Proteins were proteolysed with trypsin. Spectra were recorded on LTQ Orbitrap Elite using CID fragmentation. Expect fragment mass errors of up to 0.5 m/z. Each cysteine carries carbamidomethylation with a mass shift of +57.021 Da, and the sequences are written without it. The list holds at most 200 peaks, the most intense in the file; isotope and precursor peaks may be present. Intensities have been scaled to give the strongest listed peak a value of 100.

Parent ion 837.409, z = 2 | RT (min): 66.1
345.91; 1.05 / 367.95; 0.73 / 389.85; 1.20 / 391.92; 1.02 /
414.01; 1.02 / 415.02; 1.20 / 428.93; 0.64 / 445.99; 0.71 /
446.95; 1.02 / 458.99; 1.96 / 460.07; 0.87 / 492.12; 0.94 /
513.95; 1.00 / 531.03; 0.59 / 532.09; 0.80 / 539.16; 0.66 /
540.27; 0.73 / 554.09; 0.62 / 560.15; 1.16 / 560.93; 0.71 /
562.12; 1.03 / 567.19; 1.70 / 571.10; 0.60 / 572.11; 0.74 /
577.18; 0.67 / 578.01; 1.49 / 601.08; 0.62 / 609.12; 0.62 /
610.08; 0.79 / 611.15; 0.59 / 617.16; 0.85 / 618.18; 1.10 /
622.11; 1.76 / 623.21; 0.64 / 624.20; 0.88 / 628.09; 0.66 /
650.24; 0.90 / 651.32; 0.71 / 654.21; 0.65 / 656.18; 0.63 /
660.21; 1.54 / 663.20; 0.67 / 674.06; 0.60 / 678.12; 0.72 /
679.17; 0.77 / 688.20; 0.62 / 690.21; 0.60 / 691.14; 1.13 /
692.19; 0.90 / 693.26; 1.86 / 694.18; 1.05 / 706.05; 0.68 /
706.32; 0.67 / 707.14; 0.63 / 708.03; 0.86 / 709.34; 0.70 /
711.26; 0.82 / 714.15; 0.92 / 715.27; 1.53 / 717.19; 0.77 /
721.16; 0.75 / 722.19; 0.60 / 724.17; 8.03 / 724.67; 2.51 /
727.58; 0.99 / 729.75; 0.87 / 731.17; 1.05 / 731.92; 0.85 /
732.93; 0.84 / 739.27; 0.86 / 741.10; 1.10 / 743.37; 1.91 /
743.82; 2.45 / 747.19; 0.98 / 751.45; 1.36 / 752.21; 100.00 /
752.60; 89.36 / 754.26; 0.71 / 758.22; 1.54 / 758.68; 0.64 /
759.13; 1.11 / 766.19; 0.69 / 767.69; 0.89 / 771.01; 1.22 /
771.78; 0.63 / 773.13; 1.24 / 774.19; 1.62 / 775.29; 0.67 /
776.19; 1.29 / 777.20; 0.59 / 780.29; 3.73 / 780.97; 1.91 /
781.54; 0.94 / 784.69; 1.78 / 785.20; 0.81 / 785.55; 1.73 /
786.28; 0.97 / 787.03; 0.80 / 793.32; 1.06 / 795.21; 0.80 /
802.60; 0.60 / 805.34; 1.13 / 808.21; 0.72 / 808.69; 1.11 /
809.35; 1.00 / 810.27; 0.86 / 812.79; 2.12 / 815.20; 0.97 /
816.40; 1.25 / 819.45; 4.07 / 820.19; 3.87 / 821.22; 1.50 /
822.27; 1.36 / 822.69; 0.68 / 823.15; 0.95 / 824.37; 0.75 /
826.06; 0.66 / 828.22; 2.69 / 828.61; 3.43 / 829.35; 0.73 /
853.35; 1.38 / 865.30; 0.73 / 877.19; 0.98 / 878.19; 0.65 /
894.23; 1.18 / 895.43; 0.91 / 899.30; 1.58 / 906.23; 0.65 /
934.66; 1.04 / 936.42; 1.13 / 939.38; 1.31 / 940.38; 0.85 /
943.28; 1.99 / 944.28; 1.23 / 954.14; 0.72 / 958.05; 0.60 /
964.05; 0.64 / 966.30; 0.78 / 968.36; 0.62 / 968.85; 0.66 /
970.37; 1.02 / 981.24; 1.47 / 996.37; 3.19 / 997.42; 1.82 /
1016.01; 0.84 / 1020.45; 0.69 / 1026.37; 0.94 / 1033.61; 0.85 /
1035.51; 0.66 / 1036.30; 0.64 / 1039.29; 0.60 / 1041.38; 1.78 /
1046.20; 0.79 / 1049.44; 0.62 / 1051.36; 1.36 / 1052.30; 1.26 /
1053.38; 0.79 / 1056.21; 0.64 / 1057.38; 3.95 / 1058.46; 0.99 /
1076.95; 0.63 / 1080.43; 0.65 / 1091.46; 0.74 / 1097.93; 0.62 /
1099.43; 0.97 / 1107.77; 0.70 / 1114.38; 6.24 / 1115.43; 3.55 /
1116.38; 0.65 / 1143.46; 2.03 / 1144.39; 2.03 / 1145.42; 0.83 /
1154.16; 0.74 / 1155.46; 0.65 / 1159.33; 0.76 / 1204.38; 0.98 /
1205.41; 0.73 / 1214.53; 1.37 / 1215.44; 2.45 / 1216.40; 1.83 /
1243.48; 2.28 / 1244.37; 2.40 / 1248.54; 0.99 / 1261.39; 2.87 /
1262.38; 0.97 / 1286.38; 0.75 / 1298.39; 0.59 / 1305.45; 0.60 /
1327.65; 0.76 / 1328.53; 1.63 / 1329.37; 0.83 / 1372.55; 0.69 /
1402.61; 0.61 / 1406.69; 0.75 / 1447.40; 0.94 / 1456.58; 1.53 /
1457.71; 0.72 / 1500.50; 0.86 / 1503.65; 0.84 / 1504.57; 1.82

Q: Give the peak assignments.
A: y13(2+) 752.21, y10 1114.38, y9 1057.38, y7 780.29, y10+i 1115.43, precursor-H2O(2+) 828.22, b11 1215.44, y11 1243.48, b11+i 1216.40, y9+i 1058.46

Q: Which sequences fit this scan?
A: GIPYEGNYSAYLQAK (0.99)

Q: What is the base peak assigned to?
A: m/z 752.21 represents y13(2+), namely the last 13 residues (PYEGNYSAYLQAK), charge 2+.

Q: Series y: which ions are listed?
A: y7, y9, y10, y11 and y13.

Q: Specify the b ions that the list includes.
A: b11.

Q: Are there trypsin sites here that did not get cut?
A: None present.